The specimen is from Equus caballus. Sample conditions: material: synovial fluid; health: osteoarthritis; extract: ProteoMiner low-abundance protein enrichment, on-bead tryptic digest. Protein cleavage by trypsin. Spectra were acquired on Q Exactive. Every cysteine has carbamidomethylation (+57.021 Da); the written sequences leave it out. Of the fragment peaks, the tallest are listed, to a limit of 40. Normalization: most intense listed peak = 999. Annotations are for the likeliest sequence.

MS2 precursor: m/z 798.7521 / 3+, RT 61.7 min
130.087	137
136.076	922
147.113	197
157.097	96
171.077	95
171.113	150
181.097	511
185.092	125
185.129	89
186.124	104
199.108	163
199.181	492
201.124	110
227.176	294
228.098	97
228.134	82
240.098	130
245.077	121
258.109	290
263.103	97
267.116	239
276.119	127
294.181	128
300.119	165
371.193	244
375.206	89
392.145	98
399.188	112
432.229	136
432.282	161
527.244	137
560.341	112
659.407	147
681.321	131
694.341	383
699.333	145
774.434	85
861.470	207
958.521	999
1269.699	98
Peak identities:
y1 147.113
y4 432.282
y5 560.341
y6 659.407
y7 774.434
y8 861.470
y9 958.521
y12 1269.699
b2 227.176
y1-NH3 130.087
a2 199.181
int(PS-CO) 157.097
int(PT-CO) 171.113
int(PT-H2O) 181.097
int(PS) 185.092
int(AI) 185.129
int(PT) 199.108
int(LS) 201.124
int(VQ) 228.134
int(DE) 245.077
int(FD) 263.103
int(PSD) 300.119
int(FDE) 392.145
int(PSDV) 399.188
int(PSDVQ) 527.244
imm. Y 136.076
Proposed sequence: LLSSAFDEVYPTLPSDVQTAIK (0.90)
Precursor error: -0.9 ppm
Bonds covered: 9 of 21
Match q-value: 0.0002
Species: Equus caballus
Neutral mass: 2393.234 Da
Residues the ladder does not order: S3-Y10, P11-L13, T19-I21